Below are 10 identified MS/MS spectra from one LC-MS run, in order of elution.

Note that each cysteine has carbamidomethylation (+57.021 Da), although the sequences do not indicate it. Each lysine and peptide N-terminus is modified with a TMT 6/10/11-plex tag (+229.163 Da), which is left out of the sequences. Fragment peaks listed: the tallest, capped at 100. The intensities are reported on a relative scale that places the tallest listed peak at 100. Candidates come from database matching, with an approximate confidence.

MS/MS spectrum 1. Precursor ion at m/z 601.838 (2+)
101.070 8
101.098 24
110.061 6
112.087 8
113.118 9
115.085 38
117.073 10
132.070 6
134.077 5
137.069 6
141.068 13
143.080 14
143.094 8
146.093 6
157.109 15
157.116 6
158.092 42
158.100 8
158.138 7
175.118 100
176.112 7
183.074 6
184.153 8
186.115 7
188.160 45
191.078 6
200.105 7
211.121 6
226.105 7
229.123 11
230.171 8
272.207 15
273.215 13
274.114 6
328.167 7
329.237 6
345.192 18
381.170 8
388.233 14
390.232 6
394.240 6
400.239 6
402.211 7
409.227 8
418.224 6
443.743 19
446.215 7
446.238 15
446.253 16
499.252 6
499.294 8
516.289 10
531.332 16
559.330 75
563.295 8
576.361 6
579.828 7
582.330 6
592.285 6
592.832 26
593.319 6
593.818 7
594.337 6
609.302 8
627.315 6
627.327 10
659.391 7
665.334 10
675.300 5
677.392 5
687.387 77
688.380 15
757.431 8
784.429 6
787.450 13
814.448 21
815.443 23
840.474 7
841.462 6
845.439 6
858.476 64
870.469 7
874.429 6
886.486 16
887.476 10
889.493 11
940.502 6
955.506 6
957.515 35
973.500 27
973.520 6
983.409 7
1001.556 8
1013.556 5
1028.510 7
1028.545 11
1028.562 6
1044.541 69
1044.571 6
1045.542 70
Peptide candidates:
#1 DTLQQAAAR (firm)
Mods: only the fixed ones
Residues whose order the peaks leave open: none
Matched peaks: 101.07 -> Q immonium; 112.09 -> R-NH3 immonium; 143.08 -> int(AA); 157.11 -> y1-H2O; 158.09 -> y1-NH3; 175.12 -> y1; 230.17 -> intact tag; 345.19 -> b1; 388.23 -> y4; 446.24 -> b2; 516.29 -> y5; 531.33 -> a3; 559.33 -> b3; 592.83 -> prec-H2O++; 593.32 -> prec-NH3++; 593.82 -> prec-NH3++ isotope; 627.33 -> y6-NH3; 659.39 -> a4; 687.39 -> b4; 757.43 -> y7; 787.45 -> a5; 815.44 -> b5; 840.47 -> y8-H2O; 841.46 -> y8-NH3; 858.48 -> y8; 886.49 -> b6; 940.50 -> b7-NH3; 957.52 -> b7; 1028.56 -> b8

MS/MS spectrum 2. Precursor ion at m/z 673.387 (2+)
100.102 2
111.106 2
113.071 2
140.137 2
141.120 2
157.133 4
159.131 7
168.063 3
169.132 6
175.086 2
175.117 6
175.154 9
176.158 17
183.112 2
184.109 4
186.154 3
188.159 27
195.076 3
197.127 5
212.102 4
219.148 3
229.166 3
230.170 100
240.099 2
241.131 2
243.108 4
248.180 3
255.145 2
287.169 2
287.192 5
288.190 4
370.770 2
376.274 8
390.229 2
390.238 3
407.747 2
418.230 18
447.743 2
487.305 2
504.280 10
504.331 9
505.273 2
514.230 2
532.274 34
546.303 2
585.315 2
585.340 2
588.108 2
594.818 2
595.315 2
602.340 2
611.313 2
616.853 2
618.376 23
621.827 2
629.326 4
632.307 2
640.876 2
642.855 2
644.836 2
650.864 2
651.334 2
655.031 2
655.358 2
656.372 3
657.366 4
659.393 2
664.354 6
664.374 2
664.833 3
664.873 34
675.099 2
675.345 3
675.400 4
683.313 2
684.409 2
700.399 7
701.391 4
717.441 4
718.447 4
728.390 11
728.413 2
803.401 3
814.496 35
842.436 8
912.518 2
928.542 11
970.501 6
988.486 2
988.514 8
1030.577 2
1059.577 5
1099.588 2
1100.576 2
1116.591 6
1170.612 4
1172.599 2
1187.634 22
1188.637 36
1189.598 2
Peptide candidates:
#1 GMNPVNQK (firm)
Mods: only the fixed ones
Residues whose order the peaks leave open: none
Matched peaks: 230.17 -> intact tag; 287.19 -> b1; 376.27 -> y1; 390.24 -> a2; 407.75 -> y5++; 418.23 -> b2; 487.31 -> y2-NH3; 504.28 -> a3; 504.33 -> y2; 532.27 -> b3; 611.31 -> b4-H2O; 618.38 -> y3; 629.33 -> b4; 664.37 -> prec-H2O++; 664.87 -> prec-NH3++; 700.40 -> a5; 717.44 -> y4; 728.39 -> b5; 814.50 -> y5; 842.44 -> b6; 928.54 -> y6; 970.50 -> b7; 1059.58 -> y7

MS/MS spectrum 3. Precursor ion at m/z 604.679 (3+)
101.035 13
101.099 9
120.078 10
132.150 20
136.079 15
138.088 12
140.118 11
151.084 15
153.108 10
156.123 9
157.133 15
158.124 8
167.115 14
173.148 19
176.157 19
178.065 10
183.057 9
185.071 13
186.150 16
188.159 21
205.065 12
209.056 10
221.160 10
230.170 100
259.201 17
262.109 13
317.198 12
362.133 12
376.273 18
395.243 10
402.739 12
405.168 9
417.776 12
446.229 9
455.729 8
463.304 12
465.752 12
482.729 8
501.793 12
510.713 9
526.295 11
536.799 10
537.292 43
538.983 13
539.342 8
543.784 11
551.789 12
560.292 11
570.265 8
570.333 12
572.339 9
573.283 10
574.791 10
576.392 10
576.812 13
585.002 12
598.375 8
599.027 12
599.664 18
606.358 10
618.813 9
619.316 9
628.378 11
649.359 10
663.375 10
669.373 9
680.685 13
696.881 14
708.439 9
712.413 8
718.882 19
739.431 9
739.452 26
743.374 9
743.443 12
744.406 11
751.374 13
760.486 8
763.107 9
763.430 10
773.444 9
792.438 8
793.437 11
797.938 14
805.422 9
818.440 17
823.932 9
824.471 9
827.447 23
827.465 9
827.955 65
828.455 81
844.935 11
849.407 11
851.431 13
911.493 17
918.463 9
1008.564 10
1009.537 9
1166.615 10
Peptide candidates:
#1 GCKPGDYISK (good)
Mods: only the fixed ones
Residues whose order the peaks leave open: C2-K3, G5-D6
Matched peaks: 230.17 -> intact tag; 259.20 -> a1; 376.27 -> y1; 402.74 -> b3++; 463.30 -> y2; 537.29 -> b6++; 576.39 -> y3; 718.88 -> b9++; 739.45 -> y4; 763.43 -> y9++; 911.49 -> y6; 1008.56 -> y7

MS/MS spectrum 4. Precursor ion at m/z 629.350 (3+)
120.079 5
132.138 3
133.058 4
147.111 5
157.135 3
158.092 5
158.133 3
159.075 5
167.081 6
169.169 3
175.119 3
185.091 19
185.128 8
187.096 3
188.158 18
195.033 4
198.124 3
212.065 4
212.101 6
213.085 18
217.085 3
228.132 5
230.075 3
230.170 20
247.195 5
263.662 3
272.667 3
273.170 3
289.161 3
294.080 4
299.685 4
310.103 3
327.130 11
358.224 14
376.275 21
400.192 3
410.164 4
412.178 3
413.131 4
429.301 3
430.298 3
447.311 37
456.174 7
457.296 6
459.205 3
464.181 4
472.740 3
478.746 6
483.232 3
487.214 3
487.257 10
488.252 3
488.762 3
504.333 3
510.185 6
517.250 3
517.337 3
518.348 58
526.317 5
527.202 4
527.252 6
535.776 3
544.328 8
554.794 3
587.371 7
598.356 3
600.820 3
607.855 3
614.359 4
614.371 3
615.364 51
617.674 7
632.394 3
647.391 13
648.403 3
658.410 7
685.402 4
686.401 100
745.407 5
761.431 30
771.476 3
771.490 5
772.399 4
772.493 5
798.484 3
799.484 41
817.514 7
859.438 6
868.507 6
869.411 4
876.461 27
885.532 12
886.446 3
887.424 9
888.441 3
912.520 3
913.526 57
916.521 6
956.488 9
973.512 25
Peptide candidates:
#1 QVSAALNPDNEAAK (firm)
Mods: only the fixed ones
Residues whose order the peaks leave open: none
Matched peaks: 159.08 -> int(SA); 185.09 -> int(PD-CO); 185.13 -> int(AL); 212.10 -> int(NP); 213.09 -> int(PD); 228.13 -> int(LN); 230.08 -> int(DN); 230.17 -> intact tag; 327.13 -> int(NPD); 358.22 -> b1; 376.28 -> y1; 429.30 -> a2; 447.31 -> y2; 456.17 -> int(PDNE); 457.30 -> b2; 478.75 -> y7-NH3++; 487.26 -> y7++; 518.35 -> y3; 526.32 -> b3-H2O; 544.33 -> b3; 587.37 -> a4; 600.82 -> y9++; 615.36 -> b4; 647.39 -> y4; 658.41 -> a5; 686.40 -> b5; 761.43 -> y5; 771.49 -> a6; 799.48 -> b6; 859.44 -> y6-NH3; 876.46 -> y6; 885.53 -> a7; 913.53 -> b7; 956.49 -> y7-NH3; 973.51 -> y7

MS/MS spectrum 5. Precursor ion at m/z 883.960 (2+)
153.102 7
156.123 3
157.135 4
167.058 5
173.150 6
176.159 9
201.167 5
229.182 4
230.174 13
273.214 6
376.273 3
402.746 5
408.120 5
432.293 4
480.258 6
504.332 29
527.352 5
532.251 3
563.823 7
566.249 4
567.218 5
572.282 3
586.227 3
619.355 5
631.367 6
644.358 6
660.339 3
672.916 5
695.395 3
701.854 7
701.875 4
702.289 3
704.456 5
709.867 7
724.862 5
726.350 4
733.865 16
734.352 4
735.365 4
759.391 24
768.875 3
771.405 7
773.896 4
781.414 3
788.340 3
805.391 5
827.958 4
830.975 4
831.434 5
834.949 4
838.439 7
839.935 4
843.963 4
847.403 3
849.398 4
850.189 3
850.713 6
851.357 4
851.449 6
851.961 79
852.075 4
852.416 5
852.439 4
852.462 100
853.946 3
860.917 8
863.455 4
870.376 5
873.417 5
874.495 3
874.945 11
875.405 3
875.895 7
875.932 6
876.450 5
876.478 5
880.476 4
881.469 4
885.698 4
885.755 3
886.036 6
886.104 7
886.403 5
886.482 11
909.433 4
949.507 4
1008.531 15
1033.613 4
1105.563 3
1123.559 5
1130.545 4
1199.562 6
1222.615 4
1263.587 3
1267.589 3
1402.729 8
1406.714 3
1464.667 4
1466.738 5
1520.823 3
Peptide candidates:
#1 APM[Oxidation]VDNGAFDGAK (firm)
Mods: oxidation on M3
Residues whose order the peaks leave open: P2-M3, G7-F9, G11-A12
Matched peaks: 273.21 -> a1; 376.27 -> y1; 504.33 -> y3; 619.36 -> y4; 644.36 -> b4; 695.40 -> b5-CH4SO; 724.86 -> y12-H2O++; 733.87 -> y12++; 759.39 -> b5; 851.96 -> prec-CH4SO++; 873.42 -> b6; 874.95 -> prec-H2O++; 876.48 -> y7-H2O; 1008.53 -> y8; 1105.56 -> y9-H2O; 1123.56 -> y9; 1130.55 -> b9-H2O; 1222.62 -> y10; 1263.59 -> b10; 1466.74 -> y12

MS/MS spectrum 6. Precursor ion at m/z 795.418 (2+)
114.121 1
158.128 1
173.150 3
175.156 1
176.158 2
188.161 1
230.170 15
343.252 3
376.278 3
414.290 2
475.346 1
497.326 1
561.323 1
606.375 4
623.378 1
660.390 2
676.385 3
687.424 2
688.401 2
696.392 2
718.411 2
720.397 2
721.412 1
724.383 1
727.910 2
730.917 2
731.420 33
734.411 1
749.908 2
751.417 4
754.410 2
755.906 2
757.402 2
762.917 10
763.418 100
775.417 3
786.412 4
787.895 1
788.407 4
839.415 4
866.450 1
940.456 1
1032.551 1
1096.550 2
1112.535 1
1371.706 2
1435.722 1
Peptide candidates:
#1 LAM[Oxidation]YDEM[Oxidation]VK (good)
Mods: oxidation on M3 and oxidation on M7
Residues whose order the peaks leave open: E6-M7
Matched peaks: 230.17 -> intact tag; 343.25 -> b1; 376.28 -> y1; 414.29 -> b2; 475.35 -> y2; 497.33 -> b3-CH4SO; 561.32 -> b3; 660.39 -> b4-CH4SO; 687.42 -> y4-CH4SO; 696.39 -> a4; 724.38 -> b4; 751.42 -> y4; 763.42 -> prec-CH4SO++; 775.42 -> b5-CH4SO; 786.41 -> prec-H2O++; 839.42 -> b5; 866.45 -> y5

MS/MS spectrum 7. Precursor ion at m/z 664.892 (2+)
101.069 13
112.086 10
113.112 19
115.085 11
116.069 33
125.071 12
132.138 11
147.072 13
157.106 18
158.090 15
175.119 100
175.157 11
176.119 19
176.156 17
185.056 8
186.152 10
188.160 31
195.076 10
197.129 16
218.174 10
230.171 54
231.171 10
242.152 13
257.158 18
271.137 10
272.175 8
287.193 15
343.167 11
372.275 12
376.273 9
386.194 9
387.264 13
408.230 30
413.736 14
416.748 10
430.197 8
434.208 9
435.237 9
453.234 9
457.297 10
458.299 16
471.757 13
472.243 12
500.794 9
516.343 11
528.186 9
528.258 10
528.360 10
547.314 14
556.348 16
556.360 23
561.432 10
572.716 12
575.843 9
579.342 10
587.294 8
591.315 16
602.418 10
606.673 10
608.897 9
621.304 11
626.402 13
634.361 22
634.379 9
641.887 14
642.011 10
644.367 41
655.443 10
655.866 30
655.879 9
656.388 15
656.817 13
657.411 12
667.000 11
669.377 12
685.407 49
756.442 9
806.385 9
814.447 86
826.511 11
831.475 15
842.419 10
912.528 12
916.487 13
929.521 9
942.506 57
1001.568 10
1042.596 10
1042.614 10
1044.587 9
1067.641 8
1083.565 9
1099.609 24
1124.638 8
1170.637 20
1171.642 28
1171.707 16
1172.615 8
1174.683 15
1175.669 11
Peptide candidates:
#1 GLGVEEQLVR (firm)
Mods: only the fixed ones
Residues whose order the peaks leave open: L8-V9
Matched peaks: 112.09 -> R-NH3 immonium; 158.09 -> y1-NH3; 175.12 -> y1; 230.17 -> intact tag; 257.16 -> y2-NH3; 287.19 -> b1; 372.28 -> a2; 387.26 -> y3; 457.30 -> b3; 556.36 -> b4; 644.37 -> y5; 655.88 -> prec-H2O++; 656.39 -> prec-NH3++; 657.41 -> a5; 685.41 -> b5; 814.45 -> b6; 929.52 -> y8; 942.51 -> b7; 1042.60 -> y9

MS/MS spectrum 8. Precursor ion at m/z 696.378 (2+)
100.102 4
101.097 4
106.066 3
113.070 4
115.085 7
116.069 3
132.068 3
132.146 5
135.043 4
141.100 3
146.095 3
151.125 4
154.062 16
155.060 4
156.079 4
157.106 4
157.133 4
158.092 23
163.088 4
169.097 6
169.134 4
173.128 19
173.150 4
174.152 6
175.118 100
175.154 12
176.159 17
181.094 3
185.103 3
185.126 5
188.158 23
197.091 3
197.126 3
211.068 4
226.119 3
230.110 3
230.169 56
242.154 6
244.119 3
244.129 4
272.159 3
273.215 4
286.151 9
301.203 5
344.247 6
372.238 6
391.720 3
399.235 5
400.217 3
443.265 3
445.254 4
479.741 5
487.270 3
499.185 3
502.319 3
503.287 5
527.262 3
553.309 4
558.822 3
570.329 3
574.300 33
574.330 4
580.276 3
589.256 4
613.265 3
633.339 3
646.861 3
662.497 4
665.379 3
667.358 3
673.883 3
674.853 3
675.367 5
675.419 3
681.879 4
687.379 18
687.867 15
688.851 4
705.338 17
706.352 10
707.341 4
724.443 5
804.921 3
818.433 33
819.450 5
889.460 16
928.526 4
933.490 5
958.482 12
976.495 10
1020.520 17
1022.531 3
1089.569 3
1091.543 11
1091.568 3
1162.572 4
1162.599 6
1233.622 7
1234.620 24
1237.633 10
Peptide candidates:
#1 AASDMLASLQR (firm)
Mods: only the fixed ones
Residues whose order the peaks leave open: none
Matched peaks: 157.11 -> y1-H2O; 157.13 -> int(LA-CO); 158.09 -> y1-NH3; 175.12 -> y1; 185.13 -> int(LA); 230.17 -> intact tag; 272.16 -> int(LAS); 273.22 -> a1; 286.15 -> y2-NH3; 301.20 -> b1; 344.25 -> a2; 372.24 -> b2; 399.24 -> y3-NH3; 400.22 -> int(ASLQ); 503.29 -> y4; 574.30 -> b4; 574.33 -> y5; 687.38 -> prec-H2O++; 687.87 -> prec-NH3++; 705.34 -> b5; 818.43 -> b6; 889.46 -> b7; 933.49 -> y8; 958.48 -> b8-H2O; 976.50 -> b8; 1020.52 -> y9; 1089.57 -> b9; 1091.54 -> y10

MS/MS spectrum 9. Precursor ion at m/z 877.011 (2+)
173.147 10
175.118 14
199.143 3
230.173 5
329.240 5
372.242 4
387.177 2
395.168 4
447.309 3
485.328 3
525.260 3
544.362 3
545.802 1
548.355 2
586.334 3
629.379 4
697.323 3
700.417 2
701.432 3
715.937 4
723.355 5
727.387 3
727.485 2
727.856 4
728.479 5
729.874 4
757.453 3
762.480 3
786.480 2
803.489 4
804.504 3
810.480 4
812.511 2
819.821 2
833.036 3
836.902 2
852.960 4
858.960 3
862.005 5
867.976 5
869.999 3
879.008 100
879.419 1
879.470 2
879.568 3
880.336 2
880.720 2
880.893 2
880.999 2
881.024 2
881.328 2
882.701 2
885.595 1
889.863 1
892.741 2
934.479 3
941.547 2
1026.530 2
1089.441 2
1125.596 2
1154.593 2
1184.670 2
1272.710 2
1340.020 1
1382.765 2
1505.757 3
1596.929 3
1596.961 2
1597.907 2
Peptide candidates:
#1 AAIGSAGPGDVVLIAGR (good)
Mods: only the fixed ones
Residues whose order the peaks leave open: A1-A2, G4-S5, P8-D10, V12-G16
Matched peaks: 175.12 -> y1; 372.24 -> b2; 485.33 -> b3; 629.38 -> b5; 700.42 -> b6; 727.49 -> y7; 757.45 -> b7; 1026.53 -> b10; 1125.60 -> b11

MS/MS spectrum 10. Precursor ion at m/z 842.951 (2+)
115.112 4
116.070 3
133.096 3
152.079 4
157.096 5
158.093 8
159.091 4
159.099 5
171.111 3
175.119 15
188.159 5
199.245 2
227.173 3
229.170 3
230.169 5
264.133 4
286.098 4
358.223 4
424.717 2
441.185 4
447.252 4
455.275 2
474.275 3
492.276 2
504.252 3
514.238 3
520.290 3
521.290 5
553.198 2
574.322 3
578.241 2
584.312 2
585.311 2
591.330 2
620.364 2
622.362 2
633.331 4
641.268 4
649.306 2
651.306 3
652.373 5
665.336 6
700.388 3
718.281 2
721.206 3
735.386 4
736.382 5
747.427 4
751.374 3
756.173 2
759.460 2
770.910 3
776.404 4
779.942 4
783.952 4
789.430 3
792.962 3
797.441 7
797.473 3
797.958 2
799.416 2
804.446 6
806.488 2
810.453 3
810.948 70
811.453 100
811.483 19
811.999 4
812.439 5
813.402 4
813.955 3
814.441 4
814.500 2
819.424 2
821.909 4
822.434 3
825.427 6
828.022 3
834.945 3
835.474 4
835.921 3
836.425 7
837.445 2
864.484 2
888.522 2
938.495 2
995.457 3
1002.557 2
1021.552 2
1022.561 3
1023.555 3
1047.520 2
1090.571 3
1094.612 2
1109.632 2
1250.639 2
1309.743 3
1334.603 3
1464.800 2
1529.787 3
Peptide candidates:
#1 QYVDTLAPM[Oxidation]VFR (good)
Mods: oxidation on M9
Residues whose order the peaks leave open: P8-F11
Matched peaks: 158.09 -> y1-NH3; 175.12 -> y1; 230.17 -> intact tag; 358.22 -> b1; 521.29 -> b2; 620.36 -> b3; 665.34 -> y5; 735.39 -> b4; 736.38 -> y6; 810.95 -> prec-CH4SO++; 811.45 -> prec-CH4SO++ isotope; 819.42 -> b5-NH3; 836.43 -> b5; 1002.56 -> b7-H2O; 1047.52 -> y9-H2O

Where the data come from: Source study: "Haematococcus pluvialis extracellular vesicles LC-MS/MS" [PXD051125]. The study profiles the proteins of extracellular vesicles isolated from the culture medium of the microalga Haematococcus pluvialis at three growth stages (green vegetative motile, green nonmotile, red nonmotile cyst), grown under high light and sodium acetate stress. Two biological replicates per stage were TMT-labelled, pooled, and fractionated by HPLC before LC-MS/MS. EVs isolated from culture medium; proteins extracted with an exosome protein kit, reduced with DTT, alkylated with iodoacetamide, trypsin digested, C18 desalted, TMT labelled, HPLC fractionated, LC-MS/MS, MaxQuant. Conditions of this sample: organism: Haematococcus pluvialis; material: extracellular vesicles from culture medium; treatment: high light (350 µmol/m2/s) and sodium acetate (45 mM) stress; extract: exosome protein extraction kit, tryptic peptides; method: TMT labelling, HPLC fractionation, LC-MS/MS. Protease for the digest: trypsin.